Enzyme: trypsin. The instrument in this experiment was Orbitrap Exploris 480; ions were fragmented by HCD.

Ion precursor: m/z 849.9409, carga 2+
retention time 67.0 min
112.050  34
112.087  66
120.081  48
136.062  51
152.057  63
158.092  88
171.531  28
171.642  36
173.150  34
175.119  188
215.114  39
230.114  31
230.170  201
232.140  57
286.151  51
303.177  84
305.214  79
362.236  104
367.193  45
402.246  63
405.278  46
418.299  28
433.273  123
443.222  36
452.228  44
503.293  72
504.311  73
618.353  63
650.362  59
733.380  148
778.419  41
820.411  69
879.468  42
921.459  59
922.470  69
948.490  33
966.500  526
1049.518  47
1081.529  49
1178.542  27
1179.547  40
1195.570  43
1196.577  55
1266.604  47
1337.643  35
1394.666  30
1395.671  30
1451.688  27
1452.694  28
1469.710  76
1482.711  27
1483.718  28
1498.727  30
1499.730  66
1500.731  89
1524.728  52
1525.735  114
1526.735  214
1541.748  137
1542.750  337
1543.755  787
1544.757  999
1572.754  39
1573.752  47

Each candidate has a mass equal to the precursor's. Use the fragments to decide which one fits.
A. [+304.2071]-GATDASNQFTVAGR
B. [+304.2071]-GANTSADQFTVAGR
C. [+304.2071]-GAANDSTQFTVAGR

It's C: [+304.2071]-GAANDSTQFTVAGR. Number of matched b and y ions: 14 for A, 14 for B and 22 for C.

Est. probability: 99%
Annotated peaks: y9 at 966.500, y1 at 175.119, b5 at 733.380, b2 at 433.273, b1 at 362.236, y1-17 at 158.092, y3 at 303.177, tag ion at 305.214, b3 at 504.311, y5 at 503.293, b7 isotope at 922.470, b6 at 820.411, imm(R-17) at 112.087, b4 at 618.353, y4 at 402.246, y6 at 650.362, b7 at 921.459, y2 at 232.140, b9 at 1196.577, y3-17 at 286.151, y10 at 1081.529, imm(F) at 120.081, b8 at 1049.518, y12 at 1266.604, a2 at 405.278, y11 at 1195.570, y8 at 879.468, y7 at 778.419, y2-17 at 215.114, y13 at 1337.643, y9-18 at 948.490, y11-17 at 1178.542